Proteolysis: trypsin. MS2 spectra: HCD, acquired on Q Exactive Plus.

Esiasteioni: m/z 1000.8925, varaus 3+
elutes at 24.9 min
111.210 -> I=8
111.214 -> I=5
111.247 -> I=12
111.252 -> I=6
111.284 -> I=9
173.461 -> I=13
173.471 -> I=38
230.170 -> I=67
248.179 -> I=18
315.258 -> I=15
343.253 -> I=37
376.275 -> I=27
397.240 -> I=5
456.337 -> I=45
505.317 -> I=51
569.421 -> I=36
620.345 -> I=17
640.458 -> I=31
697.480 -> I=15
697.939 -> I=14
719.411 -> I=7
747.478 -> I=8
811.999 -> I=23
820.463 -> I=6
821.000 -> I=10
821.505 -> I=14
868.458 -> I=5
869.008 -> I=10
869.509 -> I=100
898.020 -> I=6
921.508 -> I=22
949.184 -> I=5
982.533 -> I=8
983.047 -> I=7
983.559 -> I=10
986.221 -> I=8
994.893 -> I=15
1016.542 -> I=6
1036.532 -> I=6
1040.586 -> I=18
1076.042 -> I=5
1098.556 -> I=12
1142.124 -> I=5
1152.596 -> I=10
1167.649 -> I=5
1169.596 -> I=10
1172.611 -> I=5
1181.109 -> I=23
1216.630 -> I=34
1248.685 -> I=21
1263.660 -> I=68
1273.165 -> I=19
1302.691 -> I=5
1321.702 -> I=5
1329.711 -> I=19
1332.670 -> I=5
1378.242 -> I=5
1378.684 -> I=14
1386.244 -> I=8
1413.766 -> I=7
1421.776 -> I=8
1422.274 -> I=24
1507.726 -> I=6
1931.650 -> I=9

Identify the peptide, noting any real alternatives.
[TMT6plex]-ILIAGPNEK[TMT6plex]VEN[Deamidated]GGLDTTVDEK[TMT6plex]
Assignment confidence: 0.99
Could also be: none

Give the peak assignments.
376.28 = y1; 505.32 = y2; 620.35 = y3; 719.41 = y4; 820.46 = y5; 921.51 = y6; 1036.53 = y7; 1263.66 = y10; 1378.68 = y11; 1507.73 = y12; 982.53 = y14^2+; 1152.60 = y17^2+; 1181.11 = y18^2+; 1216.63 = y19^2+; 1273.17 = y20^2+; 1329.71 = y21^2+; 343.25 = b1; 456.34 = b2; 569.42 = b3; 640.46 = b4; 697.48 = b5; 697.94 = b9^2+; 747.48 = b10^2+; 812.00 = b11^2+; 869.51 = b12^2+; 898.02 = b13^2+; 1040.59 = b16^2+; 1248.69 = b20^2+; 315.26 = a1; 994.89 = p-H2O^3+; 230.17 = cleaved tag

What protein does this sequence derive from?
L-arabinitol 4-dehydrogenase (CTHT_0073860, G0SHY8, Chaetomium thermophilum), residues 348 to 369.